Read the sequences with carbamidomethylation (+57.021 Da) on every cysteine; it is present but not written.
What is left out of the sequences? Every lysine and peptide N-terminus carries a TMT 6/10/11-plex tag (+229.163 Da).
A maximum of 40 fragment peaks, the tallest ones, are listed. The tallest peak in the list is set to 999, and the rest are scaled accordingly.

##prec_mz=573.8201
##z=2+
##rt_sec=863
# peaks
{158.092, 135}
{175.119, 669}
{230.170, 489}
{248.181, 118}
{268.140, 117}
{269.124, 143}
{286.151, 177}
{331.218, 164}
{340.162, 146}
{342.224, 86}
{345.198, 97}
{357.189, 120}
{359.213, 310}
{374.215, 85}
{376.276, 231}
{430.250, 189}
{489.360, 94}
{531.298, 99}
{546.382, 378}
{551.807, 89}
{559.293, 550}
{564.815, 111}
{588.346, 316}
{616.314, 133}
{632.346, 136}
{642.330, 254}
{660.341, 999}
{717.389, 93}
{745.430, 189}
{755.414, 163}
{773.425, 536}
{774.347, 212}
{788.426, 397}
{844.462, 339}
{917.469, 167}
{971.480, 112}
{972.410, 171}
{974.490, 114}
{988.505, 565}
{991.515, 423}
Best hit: EAETLAQR
Confidence: 0.99
Alternatives: none found
PTMs: only the fixed ones | Formula: C45[13C]4H84N13[15N]O17 | Calculated mass: 1145.6243 Da | Precursor mass error: +1.1 ppm | Matched intensity: 66% | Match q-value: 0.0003 | Taxon: Rattus norvegicus | Observed mass: 1145.626 Da | Residues whose order the peaks leave open: none
Peak labels: 660.341 -> b4, 175.119 -> y1, 559.293 -> b3, 773.425 -> b5, 230.170 -> tag ion, 788.426 -> y7, 844.462 -> b6, 588.346 -> y5, 359.213 -> b1, 642.330 -> b4-18, 430.250 -> b2, 745.430 -> a5, 286.151 -> y2-17, 331.218 -> a1, 755.414 -> b5-18, 632.346 -> a4, 158.092 -> y1-17, 357.189 -> y3-17, 564.815 -> parent-18(2+), 531.298 -> a3, 717.389 -> y6, 374.215 -> y3

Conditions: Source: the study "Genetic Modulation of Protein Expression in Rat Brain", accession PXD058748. Species sampled: Rattus norvegicus. Digestion: trypsin. Instrument and fragmentation method: Orbitrap Fusion, HCD.